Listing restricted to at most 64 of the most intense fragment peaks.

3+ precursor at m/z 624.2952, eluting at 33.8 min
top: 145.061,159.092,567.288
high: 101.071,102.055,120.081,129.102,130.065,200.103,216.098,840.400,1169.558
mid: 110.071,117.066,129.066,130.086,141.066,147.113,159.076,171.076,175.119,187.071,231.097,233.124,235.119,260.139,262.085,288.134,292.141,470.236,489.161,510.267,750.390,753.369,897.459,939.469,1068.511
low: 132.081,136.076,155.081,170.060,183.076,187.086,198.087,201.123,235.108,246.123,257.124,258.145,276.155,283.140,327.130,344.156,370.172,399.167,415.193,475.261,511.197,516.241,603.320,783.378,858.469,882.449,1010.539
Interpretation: SGAQATWTEVSWPH(cam)EK - 75%; alternatively other - 25%
Identified fragments:
ion	m/z
imm. Q	101.071
imm. E	102.055
imm. H	110.071
a2	117.066
internal GA	129.066
y1-18	129.102
y1-17	130.086
b2	145.061
y1	147.113
imm. W	159.092
b3-18	198.087
internal AQ	200.103
b3	216.098
internal TE	231.097
internal GAQ	257.124
y2-18	258.145
internal TW-28	260.139
y2	276.155
internal TW	288.134
internal PH(cam)	292.141
b4-17	327.130
b4	344.156
b5	415.193
y3	470.236
b6	516.241
y4	567.288
y5	753.369
y6	840.400
y7	939.469
y8	1068.511
y9	1169.558

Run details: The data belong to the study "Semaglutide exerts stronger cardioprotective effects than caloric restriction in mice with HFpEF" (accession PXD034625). Source species: Mus musculus. Experimental condition: material: blood plasma. Protease for the digest: trypsin. Fragmented using HCD.